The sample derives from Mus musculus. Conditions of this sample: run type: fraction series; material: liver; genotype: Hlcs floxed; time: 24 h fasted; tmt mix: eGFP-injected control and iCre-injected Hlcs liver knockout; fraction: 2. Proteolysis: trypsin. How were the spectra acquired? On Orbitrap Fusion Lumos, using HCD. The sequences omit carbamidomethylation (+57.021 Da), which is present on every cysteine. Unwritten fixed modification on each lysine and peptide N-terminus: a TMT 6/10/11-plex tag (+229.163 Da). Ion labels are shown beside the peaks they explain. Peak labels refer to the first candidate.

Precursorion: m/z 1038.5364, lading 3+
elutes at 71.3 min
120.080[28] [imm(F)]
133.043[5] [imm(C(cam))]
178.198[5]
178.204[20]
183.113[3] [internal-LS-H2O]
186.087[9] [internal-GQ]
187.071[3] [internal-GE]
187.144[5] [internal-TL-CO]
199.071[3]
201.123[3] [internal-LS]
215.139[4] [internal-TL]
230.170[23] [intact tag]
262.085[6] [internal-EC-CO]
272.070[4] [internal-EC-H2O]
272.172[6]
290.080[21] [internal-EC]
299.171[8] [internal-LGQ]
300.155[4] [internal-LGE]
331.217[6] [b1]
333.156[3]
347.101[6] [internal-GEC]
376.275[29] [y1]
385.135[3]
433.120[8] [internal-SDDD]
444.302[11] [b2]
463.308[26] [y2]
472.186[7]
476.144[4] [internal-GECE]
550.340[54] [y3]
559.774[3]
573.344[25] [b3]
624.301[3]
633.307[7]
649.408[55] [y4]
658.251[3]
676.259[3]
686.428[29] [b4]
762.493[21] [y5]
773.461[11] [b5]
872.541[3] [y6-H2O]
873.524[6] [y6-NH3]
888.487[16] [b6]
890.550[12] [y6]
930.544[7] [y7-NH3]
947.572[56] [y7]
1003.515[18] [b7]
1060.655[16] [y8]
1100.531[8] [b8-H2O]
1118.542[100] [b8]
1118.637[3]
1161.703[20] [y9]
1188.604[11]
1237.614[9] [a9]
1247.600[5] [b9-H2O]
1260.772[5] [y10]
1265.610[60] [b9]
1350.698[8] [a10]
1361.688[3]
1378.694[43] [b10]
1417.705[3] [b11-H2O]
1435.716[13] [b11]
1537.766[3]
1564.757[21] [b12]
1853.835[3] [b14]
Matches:
1) TIELSDDDFLGECEVTLGQIVSSK (99%)
Mods: only the fixed ones
Calculated monoisotopic mass: 3112.5892 Da
Bonds covered: 22 of 23
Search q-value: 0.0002
Protein: Copine-3 (Cpne3, Q8BT60)
Location: 86-109
Protein's organism: Mus musculus
Precursor neutral mass: 3112.587 Da
Order taken from the database: C13-E14